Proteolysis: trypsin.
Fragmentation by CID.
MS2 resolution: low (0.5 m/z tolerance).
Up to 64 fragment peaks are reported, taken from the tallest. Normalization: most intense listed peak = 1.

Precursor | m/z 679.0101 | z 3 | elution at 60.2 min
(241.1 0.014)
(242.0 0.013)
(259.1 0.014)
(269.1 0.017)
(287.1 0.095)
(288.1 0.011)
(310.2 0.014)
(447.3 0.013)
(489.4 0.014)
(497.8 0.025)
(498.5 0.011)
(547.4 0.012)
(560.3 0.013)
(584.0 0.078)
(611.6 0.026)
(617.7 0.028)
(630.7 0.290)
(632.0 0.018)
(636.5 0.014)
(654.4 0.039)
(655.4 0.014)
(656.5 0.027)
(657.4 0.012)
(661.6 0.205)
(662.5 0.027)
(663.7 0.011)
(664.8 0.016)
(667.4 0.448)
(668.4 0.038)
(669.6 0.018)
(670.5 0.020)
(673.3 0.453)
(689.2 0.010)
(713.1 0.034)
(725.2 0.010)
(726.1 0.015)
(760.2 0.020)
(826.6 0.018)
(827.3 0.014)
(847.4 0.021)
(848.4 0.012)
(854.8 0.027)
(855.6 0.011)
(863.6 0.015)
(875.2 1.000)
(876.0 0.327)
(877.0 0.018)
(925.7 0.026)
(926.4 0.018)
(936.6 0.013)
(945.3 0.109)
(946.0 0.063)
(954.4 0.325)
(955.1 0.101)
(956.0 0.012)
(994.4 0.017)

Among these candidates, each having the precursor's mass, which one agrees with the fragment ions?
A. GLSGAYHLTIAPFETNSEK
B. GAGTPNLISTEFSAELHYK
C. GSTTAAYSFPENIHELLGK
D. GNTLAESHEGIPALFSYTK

Answer: B

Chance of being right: 99%
Explained peaks: {"847.4": "y7", "497.8": "y8²⁺", "656.5": "y11²⁺", "713.1": "y12²⁺", "875.2": "y15²⁺", "584.0": "y15³⁺", "925.7": "y16²⁺", "954.4": "y17²⁺", "287.1": "b4", "630.7": "y17-H2O³⁺ or y17-NH3³⁺", "945.3": "b18²⁺ or y17-H2O²⁺", "673.3": "parent-H2O³⁺", "848.4": "y7 iso1"}